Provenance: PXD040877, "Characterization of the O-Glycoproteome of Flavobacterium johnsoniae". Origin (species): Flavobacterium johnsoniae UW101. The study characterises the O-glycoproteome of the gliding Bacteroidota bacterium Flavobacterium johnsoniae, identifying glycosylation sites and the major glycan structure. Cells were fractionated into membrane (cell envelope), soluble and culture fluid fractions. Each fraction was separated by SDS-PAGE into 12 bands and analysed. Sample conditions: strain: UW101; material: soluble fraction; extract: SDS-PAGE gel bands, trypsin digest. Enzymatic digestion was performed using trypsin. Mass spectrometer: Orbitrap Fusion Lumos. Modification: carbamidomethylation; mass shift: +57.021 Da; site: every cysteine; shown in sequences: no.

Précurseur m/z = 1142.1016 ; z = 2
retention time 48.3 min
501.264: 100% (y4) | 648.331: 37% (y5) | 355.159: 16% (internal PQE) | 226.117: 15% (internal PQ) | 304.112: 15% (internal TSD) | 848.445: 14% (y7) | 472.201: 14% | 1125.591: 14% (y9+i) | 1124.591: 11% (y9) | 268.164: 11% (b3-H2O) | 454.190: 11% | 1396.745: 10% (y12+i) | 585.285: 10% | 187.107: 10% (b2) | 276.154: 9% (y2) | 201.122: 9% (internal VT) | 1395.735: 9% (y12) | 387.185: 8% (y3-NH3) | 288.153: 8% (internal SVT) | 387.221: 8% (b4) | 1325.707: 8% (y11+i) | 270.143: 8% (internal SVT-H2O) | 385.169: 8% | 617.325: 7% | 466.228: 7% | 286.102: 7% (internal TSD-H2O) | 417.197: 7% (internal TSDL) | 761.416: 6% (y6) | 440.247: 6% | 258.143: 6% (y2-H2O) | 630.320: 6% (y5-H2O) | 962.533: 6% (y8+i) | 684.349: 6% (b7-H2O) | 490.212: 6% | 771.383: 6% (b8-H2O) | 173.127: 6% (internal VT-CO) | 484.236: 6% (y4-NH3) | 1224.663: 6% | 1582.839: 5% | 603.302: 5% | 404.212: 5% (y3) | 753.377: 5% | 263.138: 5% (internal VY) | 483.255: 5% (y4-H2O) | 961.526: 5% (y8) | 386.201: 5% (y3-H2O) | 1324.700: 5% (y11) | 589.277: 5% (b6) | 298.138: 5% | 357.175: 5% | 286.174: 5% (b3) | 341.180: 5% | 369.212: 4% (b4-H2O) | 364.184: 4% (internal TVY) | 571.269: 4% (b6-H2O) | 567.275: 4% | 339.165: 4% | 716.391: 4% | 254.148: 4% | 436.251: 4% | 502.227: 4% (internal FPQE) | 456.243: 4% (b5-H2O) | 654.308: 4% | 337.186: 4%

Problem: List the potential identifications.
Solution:
* VSVTSDLSVATVYLSIFPQEK (99%)

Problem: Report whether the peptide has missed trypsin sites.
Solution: No missed sites.